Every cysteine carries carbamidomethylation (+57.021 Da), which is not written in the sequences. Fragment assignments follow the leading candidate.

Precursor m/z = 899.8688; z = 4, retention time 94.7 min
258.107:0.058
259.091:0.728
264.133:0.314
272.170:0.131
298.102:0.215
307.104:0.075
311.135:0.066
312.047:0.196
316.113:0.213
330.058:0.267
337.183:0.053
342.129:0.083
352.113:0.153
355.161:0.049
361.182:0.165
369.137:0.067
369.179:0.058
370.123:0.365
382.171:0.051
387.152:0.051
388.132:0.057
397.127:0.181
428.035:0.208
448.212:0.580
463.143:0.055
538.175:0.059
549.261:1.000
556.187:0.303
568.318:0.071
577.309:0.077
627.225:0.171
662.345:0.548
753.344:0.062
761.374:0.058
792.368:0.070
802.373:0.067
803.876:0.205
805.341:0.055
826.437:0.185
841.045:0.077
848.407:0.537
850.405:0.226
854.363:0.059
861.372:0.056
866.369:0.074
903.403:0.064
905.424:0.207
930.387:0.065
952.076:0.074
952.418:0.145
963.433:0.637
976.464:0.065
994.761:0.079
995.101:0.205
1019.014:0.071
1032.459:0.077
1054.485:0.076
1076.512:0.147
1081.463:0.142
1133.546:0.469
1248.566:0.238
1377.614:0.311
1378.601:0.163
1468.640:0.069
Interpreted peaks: 258.11 internal-EGA, 259.09 b2, 298.10 internal-EEG-H2O, 316.11 internal-EEG, 361.18 y3, 370.12 b3-H2O, 387.15 internal-EEGA, 388.13 b3, 448.21 y4, 549.26 y5, 556.19 b5-H2O, 627.23 b6-H2O, 662.35 y6, 848.41 y8, 963.43 y9, 1076.51 y10, 1133.55 y11
Candidate: EEEEGAFGEHGS[+79.9663]QGTYSDTKENGIN[+0.9840]GELTSADR selected as M+1 - 0.90
Modified residues: phosphorylation on S12 and deamidation on N25; Elemental formula: C143H216N41O66P; From protein: Microtubule-associated protein 2 (Map2, P15146); Taxon: Rattus norvegicus; Neutral mass: 3595.446 Da (M+1 peak)

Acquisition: The study's record names Macaca mulatta and Rattus norvegicus. The proteins were cleaved with trypsin. Instrument = Q Exactive.